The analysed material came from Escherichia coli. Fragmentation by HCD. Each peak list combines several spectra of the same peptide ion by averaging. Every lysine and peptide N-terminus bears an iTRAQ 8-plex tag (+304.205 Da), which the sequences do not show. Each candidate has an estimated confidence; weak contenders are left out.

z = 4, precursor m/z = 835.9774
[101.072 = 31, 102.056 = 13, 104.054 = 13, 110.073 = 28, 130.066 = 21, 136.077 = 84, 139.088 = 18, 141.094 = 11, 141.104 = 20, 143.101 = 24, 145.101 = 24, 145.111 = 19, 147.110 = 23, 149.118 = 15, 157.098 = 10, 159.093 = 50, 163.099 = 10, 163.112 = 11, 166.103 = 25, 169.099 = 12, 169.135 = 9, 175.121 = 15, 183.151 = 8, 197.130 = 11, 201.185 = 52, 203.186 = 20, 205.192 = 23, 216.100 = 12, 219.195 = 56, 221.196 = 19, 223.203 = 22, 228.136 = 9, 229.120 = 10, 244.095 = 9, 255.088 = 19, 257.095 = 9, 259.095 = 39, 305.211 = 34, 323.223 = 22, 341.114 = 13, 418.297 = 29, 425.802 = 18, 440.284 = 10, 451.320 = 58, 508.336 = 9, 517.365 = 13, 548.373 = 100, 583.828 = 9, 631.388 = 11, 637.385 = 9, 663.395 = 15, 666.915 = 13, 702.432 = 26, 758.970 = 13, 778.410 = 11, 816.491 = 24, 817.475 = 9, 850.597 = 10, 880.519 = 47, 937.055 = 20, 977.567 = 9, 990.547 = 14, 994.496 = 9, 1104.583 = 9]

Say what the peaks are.
101.072 -> imm. Q; 102.056 -> imm. E; 136.077 -> imm. Y; 305.211 -> intact tag; 418.297 -> b1; 425.802 -> b2^2; 451.320 -> y1; 548.373 -> y2; 631.388 -> b6^2; 663.395 -> y3; 666.915 -> b7^2; 702.432 -> b8^2; 758.970 -> b9^2; 816.491 -> b10^2; 850.597 -> b2; 880.519 -> b11^2; 937.055 -> b12^2; 977.567 -> y6; 1104.583 -> y17^2

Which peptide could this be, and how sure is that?
LKPEGQAALDQLYSQLSNLDPK
Probability: 0.99

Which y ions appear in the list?
y1, y2, y3, y6 and y17.

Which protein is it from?
Outer membrane protein A (ompA, P0A910), residues 230 to 251.

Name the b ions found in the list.
b1, b2, b6, b7, b8, b9, b10, b11 and b12.

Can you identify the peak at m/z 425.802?
m/z 425.802 is due to b2^2, that is, the first 2 residues (LK), charge 2+.